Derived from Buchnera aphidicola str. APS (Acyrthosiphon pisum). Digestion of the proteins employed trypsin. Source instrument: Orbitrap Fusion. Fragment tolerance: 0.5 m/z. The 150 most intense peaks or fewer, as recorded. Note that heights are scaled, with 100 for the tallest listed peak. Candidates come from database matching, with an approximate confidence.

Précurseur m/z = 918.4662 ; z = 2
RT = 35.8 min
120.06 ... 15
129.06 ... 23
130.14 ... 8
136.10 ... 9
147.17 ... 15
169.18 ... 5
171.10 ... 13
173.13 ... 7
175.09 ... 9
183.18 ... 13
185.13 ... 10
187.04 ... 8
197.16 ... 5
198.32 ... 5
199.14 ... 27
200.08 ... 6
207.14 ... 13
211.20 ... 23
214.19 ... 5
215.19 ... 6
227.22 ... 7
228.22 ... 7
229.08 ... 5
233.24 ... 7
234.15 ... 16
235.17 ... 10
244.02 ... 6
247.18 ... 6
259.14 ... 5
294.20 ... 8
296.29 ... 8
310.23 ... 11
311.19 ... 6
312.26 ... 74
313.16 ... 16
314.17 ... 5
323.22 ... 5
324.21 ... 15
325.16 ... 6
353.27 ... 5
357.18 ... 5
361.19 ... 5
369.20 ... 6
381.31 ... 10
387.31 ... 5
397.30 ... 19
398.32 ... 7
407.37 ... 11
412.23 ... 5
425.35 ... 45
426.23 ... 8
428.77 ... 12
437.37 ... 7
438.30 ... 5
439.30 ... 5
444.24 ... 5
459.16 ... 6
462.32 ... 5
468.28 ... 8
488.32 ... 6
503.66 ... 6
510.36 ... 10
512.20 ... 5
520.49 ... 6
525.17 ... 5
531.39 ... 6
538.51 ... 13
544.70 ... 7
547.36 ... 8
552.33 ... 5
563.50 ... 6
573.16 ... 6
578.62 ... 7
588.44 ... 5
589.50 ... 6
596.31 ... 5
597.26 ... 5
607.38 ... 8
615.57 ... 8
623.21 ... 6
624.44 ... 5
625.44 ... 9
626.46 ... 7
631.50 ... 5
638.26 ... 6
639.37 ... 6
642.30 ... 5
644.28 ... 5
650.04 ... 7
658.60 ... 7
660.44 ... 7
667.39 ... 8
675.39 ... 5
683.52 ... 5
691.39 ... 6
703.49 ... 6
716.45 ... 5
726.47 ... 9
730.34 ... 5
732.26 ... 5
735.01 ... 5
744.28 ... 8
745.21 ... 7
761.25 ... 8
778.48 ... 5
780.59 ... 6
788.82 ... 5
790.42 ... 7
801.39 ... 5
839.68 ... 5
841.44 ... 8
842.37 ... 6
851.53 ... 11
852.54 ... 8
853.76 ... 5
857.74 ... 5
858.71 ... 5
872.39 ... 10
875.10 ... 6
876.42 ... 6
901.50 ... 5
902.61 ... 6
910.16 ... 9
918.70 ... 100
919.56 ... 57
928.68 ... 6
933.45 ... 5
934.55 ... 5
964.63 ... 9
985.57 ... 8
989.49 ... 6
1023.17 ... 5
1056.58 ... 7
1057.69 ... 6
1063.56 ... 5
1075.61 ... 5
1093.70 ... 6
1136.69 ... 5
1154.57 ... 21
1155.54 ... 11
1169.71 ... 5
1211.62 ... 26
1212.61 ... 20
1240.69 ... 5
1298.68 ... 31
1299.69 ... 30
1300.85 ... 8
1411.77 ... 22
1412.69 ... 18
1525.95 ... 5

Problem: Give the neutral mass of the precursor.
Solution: 1834.918 Da, i.e. (m/z − 1.00728) × 2.

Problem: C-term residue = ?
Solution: K (lysine).

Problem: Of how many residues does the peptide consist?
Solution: 17 residues in total.

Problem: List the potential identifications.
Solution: TPLIISGPSEDSSELYK [0.99]

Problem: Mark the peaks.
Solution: b3 312.26, b4 425.35, y12 1298.68, y12 M+1 1299.69, b2 199.14, y11 1211.62, y1-H2O 129.06, y13 1411.77, y10 1154.57, y11 M+1 1212.61, a4 397.30, y13 M+1 1412.69, y1 147.17, a2 171.10, b5 538.51, y2 310.23, b4-H2O 407.37, y10 M+1 1155.54, a5 510.36, b6 625.44, Imm-Y 136.10, y6 726.47, b6-H2O 607.38, y7 841.44, b3-H2O 294.20, b4 M+1 426.23, y12++ 650.04, y5 639.37, y4 552.33, a12 1169.71